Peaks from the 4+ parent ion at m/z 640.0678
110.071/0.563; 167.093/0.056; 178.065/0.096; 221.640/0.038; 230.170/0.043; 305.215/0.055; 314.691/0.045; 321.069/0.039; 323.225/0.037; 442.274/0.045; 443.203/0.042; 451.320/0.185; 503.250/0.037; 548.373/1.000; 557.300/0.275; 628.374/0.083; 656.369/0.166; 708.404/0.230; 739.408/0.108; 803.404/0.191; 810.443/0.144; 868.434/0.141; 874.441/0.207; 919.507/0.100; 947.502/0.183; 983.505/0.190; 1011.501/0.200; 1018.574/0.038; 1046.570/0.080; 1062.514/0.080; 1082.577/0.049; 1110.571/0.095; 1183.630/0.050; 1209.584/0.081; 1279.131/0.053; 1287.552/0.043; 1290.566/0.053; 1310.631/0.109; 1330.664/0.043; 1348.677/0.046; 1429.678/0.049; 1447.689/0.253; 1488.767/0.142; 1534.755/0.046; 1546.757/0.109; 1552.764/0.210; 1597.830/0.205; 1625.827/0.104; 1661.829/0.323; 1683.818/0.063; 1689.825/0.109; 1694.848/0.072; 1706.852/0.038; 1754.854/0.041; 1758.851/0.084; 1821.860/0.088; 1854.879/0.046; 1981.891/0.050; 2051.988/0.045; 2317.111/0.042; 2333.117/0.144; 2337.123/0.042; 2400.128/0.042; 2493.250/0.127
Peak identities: y1 451.320, y2 548.373, y3 708.404, y4 868.434, y5²⁺ 503.250, y6 1062.514, y7 1209.584, y8 1310.631, y9 1447.689, y10 1546.757, y11 1683.818, y12 1754.854, b1 442.274, b1²⁺ 221.640, b2 557.300, b3 656.369, b4 803.404, b5 874.441, b6 1011.501, b7 1110.571, b9 1348.677, b11 1552.764, b12 1689.825, y9-H2O 1429.678, y15-CH4SO 2051.988, b4-CH4SO 739.408, b5-CH4SO 810.443, b6-CH4SO 947.502, b7-CH4SO 1046.570, b8-CH4SO 1183.630, b9-H2O 1330.664, b11-CH4SO 1488.767, b11-H2O 1534.755, b12-CH4SO 1625.827, a3 628.374, a6 983.505, a7 1082.577, a12 1661.829, precursor²⁺ 1279.131, internal C[Carbamidomethyl]C[Carbamidomethyl] 321.069, internal HTFG 443.203, H immonium 110.071, cleaved tag 305.215
Peptide: [TMTpro]-HDVM[Oxidation]AHVHTFGHC[Carbamidomethyl]C[Carbamidomethyl]PK[TMTpro]
Posterior probability: 0.99
Explained intensity: 81% | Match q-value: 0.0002 | Source protein: Adenylosuccinate lyase (Adsl, A6HSY1) | Protein positions: 86-101 | Precursor neutral mass: 2556.242 Da | Order not fixed by the main ion series: none

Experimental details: Origin (species): Rattus norvegicus. Conditions of this sample: material: hippocampus; time: aged (70 weeks old at start); tmt mix: ethanol gavage and water gavage rats; fraction: 7. The proteins had been digested by trypsin. Data acquired on Q Exactive HF.